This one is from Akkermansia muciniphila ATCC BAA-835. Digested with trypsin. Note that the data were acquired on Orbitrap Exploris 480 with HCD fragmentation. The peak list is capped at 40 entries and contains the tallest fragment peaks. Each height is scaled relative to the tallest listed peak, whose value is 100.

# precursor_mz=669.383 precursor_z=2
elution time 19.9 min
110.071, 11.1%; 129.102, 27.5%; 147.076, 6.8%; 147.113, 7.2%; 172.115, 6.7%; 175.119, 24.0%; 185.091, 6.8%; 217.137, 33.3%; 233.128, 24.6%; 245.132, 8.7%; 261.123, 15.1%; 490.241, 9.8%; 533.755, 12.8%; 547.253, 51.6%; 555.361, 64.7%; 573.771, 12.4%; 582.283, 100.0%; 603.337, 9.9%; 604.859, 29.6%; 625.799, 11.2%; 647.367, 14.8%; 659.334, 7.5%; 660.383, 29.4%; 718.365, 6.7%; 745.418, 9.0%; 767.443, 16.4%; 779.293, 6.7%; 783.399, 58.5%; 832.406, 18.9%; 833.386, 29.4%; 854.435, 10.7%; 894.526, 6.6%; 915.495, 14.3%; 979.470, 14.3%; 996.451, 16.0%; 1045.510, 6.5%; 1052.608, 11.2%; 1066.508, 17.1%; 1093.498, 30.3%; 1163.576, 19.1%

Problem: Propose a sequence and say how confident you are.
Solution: ERALTPDAPVLR (99%)

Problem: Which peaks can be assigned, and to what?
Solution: 175.119 = y1 | 555.361 = y5 | 604.859 = y11++ | 767.443 = y7 | 783.399 = b7 | 854.435 = b8 | 1052.608 = y10